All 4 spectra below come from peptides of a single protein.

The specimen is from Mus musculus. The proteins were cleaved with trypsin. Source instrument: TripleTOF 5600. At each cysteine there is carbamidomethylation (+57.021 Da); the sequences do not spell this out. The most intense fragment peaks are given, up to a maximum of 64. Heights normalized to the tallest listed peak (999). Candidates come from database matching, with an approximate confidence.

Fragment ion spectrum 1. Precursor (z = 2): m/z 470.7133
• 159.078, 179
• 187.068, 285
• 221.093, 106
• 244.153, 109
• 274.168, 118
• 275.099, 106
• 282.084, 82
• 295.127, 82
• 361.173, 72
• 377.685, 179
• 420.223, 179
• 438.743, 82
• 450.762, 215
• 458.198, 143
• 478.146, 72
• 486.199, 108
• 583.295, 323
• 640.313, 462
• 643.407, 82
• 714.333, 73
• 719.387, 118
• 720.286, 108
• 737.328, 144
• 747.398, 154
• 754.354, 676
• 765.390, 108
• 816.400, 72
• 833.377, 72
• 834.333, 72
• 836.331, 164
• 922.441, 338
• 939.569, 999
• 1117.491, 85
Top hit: DANGYCIK (0.98)
Labelled peaks: 420.223: y3, 583.295: y4, 640.313: y5, 754.354: y6, 377.685: y6++, 187.068: b2, 737.328: y6-NH3, 159.078: a2

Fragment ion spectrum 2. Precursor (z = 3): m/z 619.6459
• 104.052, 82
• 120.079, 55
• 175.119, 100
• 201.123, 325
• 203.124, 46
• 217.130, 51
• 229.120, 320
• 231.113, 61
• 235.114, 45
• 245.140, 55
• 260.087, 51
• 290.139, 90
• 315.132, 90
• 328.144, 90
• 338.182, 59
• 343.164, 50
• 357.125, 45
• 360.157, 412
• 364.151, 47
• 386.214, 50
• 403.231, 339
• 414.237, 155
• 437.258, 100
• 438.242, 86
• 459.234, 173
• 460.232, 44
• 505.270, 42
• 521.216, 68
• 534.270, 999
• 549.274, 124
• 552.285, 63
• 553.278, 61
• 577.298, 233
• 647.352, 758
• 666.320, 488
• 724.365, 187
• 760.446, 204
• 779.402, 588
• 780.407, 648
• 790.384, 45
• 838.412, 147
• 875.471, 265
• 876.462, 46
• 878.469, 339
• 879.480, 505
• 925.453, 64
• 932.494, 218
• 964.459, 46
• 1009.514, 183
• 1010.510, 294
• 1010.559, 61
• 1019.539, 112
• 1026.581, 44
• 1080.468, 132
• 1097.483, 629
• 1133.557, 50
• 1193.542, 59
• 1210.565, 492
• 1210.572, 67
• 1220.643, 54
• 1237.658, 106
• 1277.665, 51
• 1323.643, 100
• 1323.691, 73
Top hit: KGDIYFNSGDLLMIDR (0.99)
Labelled peaks: 175.119: y1, 403.231: y3, 534.270: y4, 647.352: y5, 760.446: y6, 875.471: y7, 438.242: y7++, 932.494: y8, 1019.539: y9, 1133.557: y10, 414.237: b4, 577.298: b5, 724.365: b6, 838.412: b7, 925.453: b8, 1097.483: b10, 1210.572: b11, 1323.643: b12, 964.459: b9-H2O, 1080.468: b10-NH3, 1193.542: b11-NH3, 201.123: int DI-CO, 229.120: int DI, 260.087: int SGD, 360.157: int MID, 104.052: imm M, 120.079: imm F

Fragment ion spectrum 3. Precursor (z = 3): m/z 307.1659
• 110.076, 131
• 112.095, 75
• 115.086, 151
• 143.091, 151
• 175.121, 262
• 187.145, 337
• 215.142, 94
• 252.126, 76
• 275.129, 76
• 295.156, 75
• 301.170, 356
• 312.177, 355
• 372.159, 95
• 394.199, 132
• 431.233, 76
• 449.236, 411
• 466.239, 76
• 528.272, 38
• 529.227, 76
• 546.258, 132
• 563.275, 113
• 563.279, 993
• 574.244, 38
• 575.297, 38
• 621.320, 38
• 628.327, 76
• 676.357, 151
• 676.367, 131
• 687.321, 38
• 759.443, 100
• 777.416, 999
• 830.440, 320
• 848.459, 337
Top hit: AATINHHR (0.99)
Labelled peaks: 175.121: y1, 312.177: y2, 449.236: y3, 563.279: y4, 676.367: y5, 777.416: y6, 848.459: y7, 295.156: y2-NH3, 546.258: y4-NH3, 830.440: y7-H2O, 115.086: a2, 301.170: precursor-H2O+++, 187.145: int TI-CO, 215.142: int TI

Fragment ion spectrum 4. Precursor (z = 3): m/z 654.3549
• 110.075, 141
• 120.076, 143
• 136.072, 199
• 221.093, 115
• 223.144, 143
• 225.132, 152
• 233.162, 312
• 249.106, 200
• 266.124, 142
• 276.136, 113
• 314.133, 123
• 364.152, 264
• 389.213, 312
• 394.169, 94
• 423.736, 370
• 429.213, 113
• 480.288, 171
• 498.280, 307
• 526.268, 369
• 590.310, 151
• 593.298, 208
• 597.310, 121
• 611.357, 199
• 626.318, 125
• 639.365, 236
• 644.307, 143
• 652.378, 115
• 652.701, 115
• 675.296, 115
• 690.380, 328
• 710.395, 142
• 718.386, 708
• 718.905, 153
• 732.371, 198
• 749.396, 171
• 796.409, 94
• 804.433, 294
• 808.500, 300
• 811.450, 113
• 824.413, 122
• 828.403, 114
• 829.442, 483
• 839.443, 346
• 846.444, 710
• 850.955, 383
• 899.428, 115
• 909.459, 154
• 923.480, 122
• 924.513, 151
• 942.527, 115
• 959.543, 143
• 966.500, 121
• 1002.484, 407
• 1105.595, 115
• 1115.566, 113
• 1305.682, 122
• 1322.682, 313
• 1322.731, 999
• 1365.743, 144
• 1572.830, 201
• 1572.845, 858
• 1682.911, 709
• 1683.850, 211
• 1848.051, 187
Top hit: LFQHIAEYLPSYARPR (0.99)
Labelled peaks: 749.396: y6, 846.444: y7, 423.736: y7++, 959.543: y8, 626.318: y10++, 1322.682: y11, 718.386: y12++, 1572.830: y13, 850.955: y14++, 389.213: b3, 526.268: b4, 639.365: b5, 710.395: b6, 839.443: b7, 1002.484: b8, 732.371: y6-NH3, 829.442: y7-NH3, 942.527: y8-NH3, 1105.595: y9-NH3, 1305.682: y11-NH3, 1683.850: y14-NH3, 233.162: a2, 498.280: a4, 266.124: int QH, 276.136: int FQ, 364.152: int AEY

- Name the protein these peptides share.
  Long-chain fatty acid transport protein 2 (Slc27a2, O35488).

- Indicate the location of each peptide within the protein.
  AATINHHR (234-241), DANGYCIK (409-416), KGDIYFNSGDLLMIDR (456-471), LFQHIAEYLPSYARPR (542-557).

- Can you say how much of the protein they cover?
  Covered: 48 of 620 residues = 8%.